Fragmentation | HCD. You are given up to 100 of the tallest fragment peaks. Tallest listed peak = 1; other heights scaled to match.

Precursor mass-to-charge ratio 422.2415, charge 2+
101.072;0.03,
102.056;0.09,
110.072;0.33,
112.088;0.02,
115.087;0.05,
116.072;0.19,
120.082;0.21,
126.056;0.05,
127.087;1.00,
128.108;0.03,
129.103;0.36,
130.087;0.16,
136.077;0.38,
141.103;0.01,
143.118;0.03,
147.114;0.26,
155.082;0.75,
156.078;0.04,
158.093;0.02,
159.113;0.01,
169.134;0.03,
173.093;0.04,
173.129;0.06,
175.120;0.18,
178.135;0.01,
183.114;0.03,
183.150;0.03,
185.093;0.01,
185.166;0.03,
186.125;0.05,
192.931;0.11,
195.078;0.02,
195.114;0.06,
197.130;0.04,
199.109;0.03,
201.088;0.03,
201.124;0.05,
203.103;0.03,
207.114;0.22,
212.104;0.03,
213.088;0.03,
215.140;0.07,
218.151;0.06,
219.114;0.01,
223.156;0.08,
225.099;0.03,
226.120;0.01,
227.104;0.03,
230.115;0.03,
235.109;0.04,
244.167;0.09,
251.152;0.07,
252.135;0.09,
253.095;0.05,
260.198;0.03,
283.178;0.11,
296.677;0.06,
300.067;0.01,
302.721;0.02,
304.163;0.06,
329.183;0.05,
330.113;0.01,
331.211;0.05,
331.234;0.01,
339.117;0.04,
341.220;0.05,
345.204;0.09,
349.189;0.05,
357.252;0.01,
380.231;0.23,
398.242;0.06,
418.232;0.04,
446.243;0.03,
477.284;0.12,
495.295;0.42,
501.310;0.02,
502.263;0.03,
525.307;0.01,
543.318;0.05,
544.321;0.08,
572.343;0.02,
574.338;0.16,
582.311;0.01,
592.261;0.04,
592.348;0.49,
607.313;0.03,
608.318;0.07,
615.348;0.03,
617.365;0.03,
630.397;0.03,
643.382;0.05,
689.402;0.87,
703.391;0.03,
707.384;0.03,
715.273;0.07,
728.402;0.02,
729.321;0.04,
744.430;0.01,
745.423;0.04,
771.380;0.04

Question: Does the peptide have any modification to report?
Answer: No reportable modification.

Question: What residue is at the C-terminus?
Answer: K = lysine.

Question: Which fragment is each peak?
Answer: 147.114 y1; 244.167 y2; 341.220 y3; 398.242 y4; 495.295 y5; 592.348 y6; 296.677 y6(2+); 689.402 y7; 345.204 y7(2+); 155.082 b2; 252.135 b3; 349.189 b4; 446.243 b5; 129.103 y1-H2O; 130.087 y1-NH3; 380.231 y4-H2O; 582.311 b7-H2O; 127.087 a2; 195.114 internal PP

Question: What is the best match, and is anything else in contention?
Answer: {"PGPPPGPPK": "99%"}

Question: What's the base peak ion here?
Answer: The peak at m/z 127.087 is the ion a2, which here means the first 2 residues (PG), charge 1+, minus CO.